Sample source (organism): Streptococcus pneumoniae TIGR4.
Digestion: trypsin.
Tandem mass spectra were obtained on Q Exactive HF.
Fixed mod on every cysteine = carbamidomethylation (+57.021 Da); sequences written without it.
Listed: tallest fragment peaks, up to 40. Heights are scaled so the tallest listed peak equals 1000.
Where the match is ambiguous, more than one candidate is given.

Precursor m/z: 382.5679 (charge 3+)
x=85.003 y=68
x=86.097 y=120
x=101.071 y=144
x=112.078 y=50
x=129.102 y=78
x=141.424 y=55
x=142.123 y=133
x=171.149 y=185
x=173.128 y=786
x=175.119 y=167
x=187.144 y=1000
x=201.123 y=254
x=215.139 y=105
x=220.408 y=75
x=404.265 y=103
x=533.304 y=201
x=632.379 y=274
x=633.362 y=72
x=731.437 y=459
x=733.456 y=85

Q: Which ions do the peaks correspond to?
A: a2 187.14, int. TV-CO 173.13, y6 731.44, y5 632.38, int. TV 201.12, y4 533.30, y1 175.12, imm L/I 86.10, b2 215.14, y3 404.27

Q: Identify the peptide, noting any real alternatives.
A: TITVVVETKR (prob. 0.99)

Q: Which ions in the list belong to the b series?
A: b2.

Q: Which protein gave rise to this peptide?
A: Small ribosomal subunit protein uS17 (rpsQ, P0A4B3), residues 21 to 30.